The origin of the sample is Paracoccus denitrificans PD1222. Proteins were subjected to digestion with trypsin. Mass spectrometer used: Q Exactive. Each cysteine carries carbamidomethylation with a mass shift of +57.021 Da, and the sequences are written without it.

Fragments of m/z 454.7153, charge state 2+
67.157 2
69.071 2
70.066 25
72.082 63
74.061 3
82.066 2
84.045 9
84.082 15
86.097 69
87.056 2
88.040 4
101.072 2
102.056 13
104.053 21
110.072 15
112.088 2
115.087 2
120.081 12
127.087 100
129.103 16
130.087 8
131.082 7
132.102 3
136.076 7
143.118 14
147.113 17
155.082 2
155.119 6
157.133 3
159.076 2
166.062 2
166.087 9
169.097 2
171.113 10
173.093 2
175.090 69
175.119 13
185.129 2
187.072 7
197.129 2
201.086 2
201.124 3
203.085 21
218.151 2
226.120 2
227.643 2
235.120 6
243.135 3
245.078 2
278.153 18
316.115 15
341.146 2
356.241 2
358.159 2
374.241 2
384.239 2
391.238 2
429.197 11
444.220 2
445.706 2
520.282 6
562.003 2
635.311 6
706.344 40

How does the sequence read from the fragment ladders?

A neutral mass of 907.416 Da follows from the precursor at m/z 454.7153 with charge 2+.

From the C-terminus, the y series, with water plus one proton (19.018) as its origin:
y1 147.113: +128.095 = K
y2 278.153: +131.040 = M
y3 391.238: +113.085 = L/I
y4 520.282: +129.044 = E
y5 635.311: +115.029 = D
y6 706.344: +71.033 = A
What remains between the final y ion and the whole peptide (MH+)? 202.08 = possibly A + M, or T + T (order not shown)

Putting the steps together: <gap 202.08>ADELMK. This is not a full sequence. L stands for leucine or isoleucine, which have the same mass.

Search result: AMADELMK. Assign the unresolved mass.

- AM: calculated 202.078, observed 202.08
Its calculated mass is 907.414 Da, and the precursor gives 907.416.

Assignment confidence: 0.99
Annotated peaks:
y1: 147.113
y2: 278.153
y3: 391.238
y4: 520.282
y5: 635.311
y6: 706.344
b2: 203.085
y1-H2O: 129.103
y1-NH3: 130.087
a2: 175.090
p-H2O++: 445.706
internal ADE: 316.115
internal DEL: 358.159
internal ADEL: 429.197
imm E-H2O: 84.045
imm K-NH3: 84.082
imm L/I: 86.097
imm D: 88.040
imm E: 102.056
imm M: 104.053